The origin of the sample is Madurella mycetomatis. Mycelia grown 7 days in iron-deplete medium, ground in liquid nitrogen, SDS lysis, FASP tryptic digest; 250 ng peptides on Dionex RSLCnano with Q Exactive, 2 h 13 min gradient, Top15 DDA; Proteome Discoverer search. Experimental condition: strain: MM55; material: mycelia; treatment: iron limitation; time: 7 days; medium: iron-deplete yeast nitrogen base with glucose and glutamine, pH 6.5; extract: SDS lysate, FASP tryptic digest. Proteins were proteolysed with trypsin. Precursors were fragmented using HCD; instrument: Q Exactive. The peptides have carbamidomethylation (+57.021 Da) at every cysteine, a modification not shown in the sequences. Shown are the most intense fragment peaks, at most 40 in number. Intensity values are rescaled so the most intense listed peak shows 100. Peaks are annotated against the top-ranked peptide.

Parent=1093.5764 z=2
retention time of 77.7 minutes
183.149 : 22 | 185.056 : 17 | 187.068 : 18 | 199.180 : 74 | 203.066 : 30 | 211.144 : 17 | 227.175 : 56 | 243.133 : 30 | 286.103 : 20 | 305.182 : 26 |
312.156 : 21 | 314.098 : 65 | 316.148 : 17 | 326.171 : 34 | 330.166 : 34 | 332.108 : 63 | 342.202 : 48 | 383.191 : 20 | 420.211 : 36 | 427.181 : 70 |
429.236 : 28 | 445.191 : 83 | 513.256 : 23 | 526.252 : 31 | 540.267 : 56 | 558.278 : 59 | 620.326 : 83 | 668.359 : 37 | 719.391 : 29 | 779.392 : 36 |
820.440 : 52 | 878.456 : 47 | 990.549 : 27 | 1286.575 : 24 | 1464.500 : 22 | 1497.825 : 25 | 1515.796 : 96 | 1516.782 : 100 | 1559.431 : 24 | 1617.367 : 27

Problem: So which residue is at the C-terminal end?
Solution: Lysine [K].

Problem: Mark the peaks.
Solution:
y3 +ASK: 305.182
y4 +D: 420.211
y6 +SI: 620.326
y7 +V: 719.391
y8 +T: 820.440
y10 +GL: 990.549
y15: 1515.796
b2 +LI: 227.175
b3 +D: 342.202
b4 +S: 429.236
b5 +E: 558.278
b5-18: 540.267
a2: 199.180
int IP-28: 183.149
int DS-18: 185.056
int DS: 203.066
int IP: 211.144
int EI: 243.133
int SEI-18: 312.156
int DSE-18: 314.098
int IDS: 316.148
int PLD: 326.171
int SEI: 330.166
int DSE: 332.108
int IDSE: 445.191
int PLDAE: 526.252

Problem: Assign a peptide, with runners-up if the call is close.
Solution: {"LIDSEIPLDAEGLTVSIDASK": "99%"}

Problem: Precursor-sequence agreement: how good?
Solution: The error is +0.8 ppm relative to the theoretical m/z of 1093.5756.

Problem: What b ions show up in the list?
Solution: b2, b3, b4 and b5.